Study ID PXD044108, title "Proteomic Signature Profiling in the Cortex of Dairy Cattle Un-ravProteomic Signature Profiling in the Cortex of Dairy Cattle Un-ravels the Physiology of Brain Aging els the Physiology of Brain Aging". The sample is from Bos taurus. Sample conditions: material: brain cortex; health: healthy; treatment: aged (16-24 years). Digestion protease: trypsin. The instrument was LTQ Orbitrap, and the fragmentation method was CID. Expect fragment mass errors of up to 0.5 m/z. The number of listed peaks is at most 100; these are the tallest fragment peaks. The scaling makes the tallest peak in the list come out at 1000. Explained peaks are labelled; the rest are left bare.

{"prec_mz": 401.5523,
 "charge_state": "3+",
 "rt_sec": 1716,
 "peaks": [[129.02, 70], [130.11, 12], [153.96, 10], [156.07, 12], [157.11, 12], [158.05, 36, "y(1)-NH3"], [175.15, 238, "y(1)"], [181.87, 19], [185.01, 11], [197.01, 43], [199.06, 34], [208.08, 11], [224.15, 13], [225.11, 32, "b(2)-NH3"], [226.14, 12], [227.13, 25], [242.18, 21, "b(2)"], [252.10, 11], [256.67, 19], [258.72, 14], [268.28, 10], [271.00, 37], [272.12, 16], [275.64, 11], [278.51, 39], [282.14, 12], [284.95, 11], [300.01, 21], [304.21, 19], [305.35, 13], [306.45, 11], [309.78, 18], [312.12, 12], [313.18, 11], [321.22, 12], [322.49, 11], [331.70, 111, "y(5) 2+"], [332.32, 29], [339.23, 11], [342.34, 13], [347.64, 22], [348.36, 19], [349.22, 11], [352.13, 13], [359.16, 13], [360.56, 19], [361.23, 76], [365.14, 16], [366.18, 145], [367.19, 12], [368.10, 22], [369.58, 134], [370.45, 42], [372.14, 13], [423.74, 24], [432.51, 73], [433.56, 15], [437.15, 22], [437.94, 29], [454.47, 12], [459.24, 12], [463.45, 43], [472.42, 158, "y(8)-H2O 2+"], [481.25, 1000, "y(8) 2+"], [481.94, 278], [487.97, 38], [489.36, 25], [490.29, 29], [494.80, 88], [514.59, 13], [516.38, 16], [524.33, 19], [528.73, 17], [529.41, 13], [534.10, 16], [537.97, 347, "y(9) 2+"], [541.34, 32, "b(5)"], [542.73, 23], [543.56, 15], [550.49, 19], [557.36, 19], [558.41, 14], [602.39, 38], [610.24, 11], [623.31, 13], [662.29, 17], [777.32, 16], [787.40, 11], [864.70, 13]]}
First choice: KLPSDTEKER 99%
PTMs: none
Molecular formula: C50H87N15O19
Mass error: +4.0 ppm
Explained intensity: 47%
Backbone bonds with an ion: 4 of 9
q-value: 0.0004
Organism: Bos taurus
Observed mass: 1201.635 Da
Order not fixed by the main ion series: P3-D5, T6-E9